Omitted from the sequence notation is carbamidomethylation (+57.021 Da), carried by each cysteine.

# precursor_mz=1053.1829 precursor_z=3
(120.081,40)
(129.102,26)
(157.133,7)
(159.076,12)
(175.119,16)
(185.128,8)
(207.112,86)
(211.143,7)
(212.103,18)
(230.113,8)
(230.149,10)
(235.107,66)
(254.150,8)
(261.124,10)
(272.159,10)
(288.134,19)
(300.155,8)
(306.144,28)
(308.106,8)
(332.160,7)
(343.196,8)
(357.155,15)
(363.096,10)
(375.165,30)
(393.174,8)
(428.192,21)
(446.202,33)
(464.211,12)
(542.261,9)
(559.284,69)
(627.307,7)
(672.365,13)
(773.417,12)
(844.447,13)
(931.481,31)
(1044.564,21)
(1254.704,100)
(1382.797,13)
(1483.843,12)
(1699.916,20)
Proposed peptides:
1. SFASALADFCSDSVSETKPILSATLPTGER, 99%
Modified residues: only the fixed ones
Backbone bonds with an ion: 15 of 29
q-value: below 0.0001
From protein: Type IV secretion system protein (pilX11, B1VJ56)
Protein positions: 59-88
Protein's organism: Proteus mirabilis
Observed mass: 3156.527 Da
Order not shown by the fragments: S1-F2, L6-V14, S15-E16, P19-I20, P26-E29
Annotated peaks:
1254.704 → y12
207.112 → a2
559.284 → y5
235.107 → b2
120.081 → immonium F
446.202 → b5-H2O
931.481 → y9
375.165 → b4-H2O
306.144 → b3
1044.564 → y10
1699.916 → y16
288.134 → b3-H2O
212.103 → int. ASA-H2O
175.119 → y1
844.447 → y8
1382.797 → y13
672.365 → y6
1483.843 → y14
159.076 → int. AS
464.211 → b5
773.417 → y7
363.096 → int. CSD
230.149 → int. TK
272.159 → int. SAL
542.261 → y5-NH3
254.150 → int. SAL-H2O
185.128 → int. AL
300.155 → int. LAD
308.106 → int. FC
230.113 → int. ASA
343.196 → int. ASAL
393.174 → b4
157.133 → int. AL-CO
211.143 → int. PI

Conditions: The study covers Candida albicans and Proteus mirabilis HI4320. The peptides come from proteins digested with trypsin. MS instrument: Q Exactive HF.